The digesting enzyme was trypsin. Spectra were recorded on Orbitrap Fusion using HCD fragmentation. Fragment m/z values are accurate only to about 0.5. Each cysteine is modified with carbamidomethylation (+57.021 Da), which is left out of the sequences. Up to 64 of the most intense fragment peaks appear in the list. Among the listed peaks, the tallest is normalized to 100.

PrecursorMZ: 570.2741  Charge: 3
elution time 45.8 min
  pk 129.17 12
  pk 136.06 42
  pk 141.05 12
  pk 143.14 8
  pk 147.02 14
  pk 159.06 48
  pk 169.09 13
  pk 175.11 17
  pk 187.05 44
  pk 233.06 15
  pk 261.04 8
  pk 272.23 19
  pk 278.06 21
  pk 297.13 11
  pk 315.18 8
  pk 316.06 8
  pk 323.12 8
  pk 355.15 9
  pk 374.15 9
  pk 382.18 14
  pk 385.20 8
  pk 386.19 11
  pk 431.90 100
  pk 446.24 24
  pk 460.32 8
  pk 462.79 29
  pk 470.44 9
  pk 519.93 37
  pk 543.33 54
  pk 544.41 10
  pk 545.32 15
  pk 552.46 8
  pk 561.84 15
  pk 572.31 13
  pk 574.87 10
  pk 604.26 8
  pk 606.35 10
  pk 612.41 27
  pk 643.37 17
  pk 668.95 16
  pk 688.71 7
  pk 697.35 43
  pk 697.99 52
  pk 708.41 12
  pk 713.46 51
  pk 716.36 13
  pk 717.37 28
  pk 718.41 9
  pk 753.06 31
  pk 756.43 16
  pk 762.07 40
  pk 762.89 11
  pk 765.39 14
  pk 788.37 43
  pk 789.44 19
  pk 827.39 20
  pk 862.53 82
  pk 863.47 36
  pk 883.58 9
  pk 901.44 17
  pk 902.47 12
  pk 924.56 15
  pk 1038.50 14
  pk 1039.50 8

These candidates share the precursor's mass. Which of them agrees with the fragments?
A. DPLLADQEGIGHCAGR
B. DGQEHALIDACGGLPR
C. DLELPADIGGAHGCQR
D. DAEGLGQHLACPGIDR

Which one? D, DAEGLGQHLACPGIDR. The counts of b and y ions that match are 5 for A, 3 for B, 5 for C and 14 for D.

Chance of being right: 0.99
Assignments:
543.33: b6
159.06: a2
187.05: b2
697.35: y13++
788.37: y7
762.07: y14++
519.93: y9++
717.37: y6
612.41: y11++
789.44: y7 13C
272.23: y2-H2O or b6++
175.11: y1
901.44: y8
668.95: y12++
1038.50: y9
169.09: b2-H2O
902.47: y8 13C
386.19: y3-NH3
544.41: b6 13C
355.15: b4-H2O
718.41: y6 13C
460.32: y4
316.06: b3
1039.50: y9 13C
385.20: y3-H2O
604.26: y11-NH3++